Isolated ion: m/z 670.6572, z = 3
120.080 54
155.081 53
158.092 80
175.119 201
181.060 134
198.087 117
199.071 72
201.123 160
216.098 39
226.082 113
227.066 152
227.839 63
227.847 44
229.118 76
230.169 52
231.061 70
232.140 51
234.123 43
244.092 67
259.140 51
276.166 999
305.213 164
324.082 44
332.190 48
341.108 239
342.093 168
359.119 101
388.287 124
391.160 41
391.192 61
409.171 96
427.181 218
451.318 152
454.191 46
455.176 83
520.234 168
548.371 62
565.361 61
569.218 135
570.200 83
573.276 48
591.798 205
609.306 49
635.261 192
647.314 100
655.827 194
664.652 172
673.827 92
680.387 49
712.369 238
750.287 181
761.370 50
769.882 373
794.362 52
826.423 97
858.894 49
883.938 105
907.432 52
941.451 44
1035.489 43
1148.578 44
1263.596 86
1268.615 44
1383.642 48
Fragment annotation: 158.092 (y1-17), 175.119 (y1), 201.123 (int(DI-28)), 216.098 (a2), 226.082 (b2-18), 227.066 (b2-17), 229.118 (int(DI)), 231.061 (int(DD)), 244.092 (b2), 259.140 (y2-17), 276.166 (y2), 305.213 (tag ion), 341.108 (b3-18), 342.093 (b3-17), 359.119 (b3), 391.192 (y3), 454.191 (b4-18), 455.176 (b4-17), 520.234 (y4), 569.218 (b5-18), 570.200 (b5-17), 591.798 (y7(2+)), 635.261 (y5), 647.314 (y8-17(2+)), 655.827 (y8(2+)), 664.652 (p-18(3+)), 712.369 (y9(2+)), 750.287 (y6), 761.370 (y10-17(2+)), 769.882 (y10(2+)), 826.423 (y11(2+)), 858.894 (b12-18(2+)), 883.938 (y12(2+)), 941.451 (y13(2+))
Putative peptide: QDDIDLQK(+304.21)DDEDTR
Reliability: 99%
Molecular formula: C75[13C]7H133N21[15N]2O35; Matched intensity: 71%; Precursor neutral mass: 2008.950 Da; Order taken from the database: none

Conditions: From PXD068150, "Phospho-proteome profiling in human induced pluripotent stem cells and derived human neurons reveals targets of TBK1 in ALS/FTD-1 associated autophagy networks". Sampled organism(s): Homo sapiens. Conditions of this sample: method: TMTpro 18-plex, Orbitrap HCD MS2. Protein digestion was performed with trypsin. Fragmented by HCD.